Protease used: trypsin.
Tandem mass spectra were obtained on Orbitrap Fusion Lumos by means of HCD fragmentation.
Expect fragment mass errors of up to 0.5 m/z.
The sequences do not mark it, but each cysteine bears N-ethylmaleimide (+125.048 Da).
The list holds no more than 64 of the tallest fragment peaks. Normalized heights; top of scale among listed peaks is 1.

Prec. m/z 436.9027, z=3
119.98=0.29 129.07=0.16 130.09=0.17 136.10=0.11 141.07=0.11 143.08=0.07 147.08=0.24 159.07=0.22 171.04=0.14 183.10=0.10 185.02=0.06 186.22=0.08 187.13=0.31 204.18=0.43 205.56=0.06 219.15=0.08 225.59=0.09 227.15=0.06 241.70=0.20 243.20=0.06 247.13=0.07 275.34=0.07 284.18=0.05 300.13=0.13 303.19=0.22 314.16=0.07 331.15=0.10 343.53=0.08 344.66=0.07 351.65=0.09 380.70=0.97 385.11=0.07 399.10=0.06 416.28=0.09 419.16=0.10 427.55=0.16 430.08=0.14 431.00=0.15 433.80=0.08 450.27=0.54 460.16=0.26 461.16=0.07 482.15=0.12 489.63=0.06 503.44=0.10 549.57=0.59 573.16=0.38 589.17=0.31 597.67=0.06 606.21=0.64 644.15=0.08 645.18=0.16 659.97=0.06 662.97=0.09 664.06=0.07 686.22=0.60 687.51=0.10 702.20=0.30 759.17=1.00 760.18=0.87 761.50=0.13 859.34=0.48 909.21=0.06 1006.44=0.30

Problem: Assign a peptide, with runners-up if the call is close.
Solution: PIRDYDVFVGK
P(correct): 0.99

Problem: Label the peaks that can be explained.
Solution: 119.98 is imm F, 129.07 is y1-H2O+, 130.09 is y1-NH3+, 136.10 is imm Y, 147.08 is y1+, 183.10 is a2+, 204.18 is y2+, 225.59 is y4++, 241.70 is b4++, 275.34 is y5++, 303.19 is y3+, 314.16 is b5-H2O++, 380.70 is b6++, 430.08 is b7++, 431.00 is precursor-H2O+++, 450.27 is y4+, 482.15 is b4+, 549.57 is y9++ or y5+, 606.21 is y10++, 645.18 is b5+, 859.34 is b7+, 1006.44 is b8+

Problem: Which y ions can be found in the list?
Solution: y1, y2, y3, y4, y5 and y10.